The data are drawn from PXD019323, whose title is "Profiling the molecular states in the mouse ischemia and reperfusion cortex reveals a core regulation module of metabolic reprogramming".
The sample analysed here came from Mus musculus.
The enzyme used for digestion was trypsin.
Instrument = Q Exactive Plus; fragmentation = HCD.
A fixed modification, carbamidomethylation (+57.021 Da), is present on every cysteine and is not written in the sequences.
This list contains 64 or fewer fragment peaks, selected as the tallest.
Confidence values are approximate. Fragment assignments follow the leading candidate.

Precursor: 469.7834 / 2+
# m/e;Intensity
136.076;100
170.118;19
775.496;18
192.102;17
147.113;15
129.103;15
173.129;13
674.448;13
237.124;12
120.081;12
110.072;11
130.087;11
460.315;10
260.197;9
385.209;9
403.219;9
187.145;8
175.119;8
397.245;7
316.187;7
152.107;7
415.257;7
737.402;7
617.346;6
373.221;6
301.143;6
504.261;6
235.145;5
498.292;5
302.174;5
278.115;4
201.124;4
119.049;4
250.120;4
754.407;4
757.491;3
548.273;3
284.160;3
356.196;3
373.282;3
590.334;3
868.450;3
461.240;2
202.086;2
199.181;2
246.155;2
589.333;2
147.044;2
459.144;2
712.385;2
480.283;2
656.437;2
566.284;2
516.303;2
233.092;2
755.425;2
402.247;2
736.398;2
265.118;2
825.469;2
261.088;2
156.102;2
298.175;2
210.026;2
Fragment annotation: 147.113 y1 +K | 260.197 y2 +L | 373.282 y3 +I | 460.315 y4 +S | 674.448 y5 +K(+86.04) | 775.496 y6 +T | 265.118 b2 +YT | 566.284 b4 +K(+86.04)S | 129.103 y1-H2O | 130.087 y1-NH3 | 656.437 y5-H2O | 757.491 y6-H2O | 461.240 b3-H2O | 548.273 b4-H2O | 237.124 a2 | 173.129 internal-SI-CO | 201.124 internal-SI | 284.160 internal-K(+86.04)S-H2O | 298.175 internal-TK(+86.04)-H2O | 302.174 internal-K(+86.04)S | 316.187 internal-TK(+86.04) | 385.209 internal-TK(+86.04)S-H2O | 397.245 internal-K(+86.04)SI-H2O | 403.219 internal-TK(+86.04)S | 415.257 internal-K(+86.04)SI | 516.303 internal-TK(+86.04)SI | 136.076 immonium Y
Top candidate: YTK(+86.04)SILK
P(correct): 90%
Elemental formula: C44H75N9O13
Calculated monoisotopic mass: 937.5484 Da
Matched intensity: 62%
Backbone bonds with an ion: 6 of 6
Protein's organism: Mus musculus
Measured neutral mass: 937.552 Da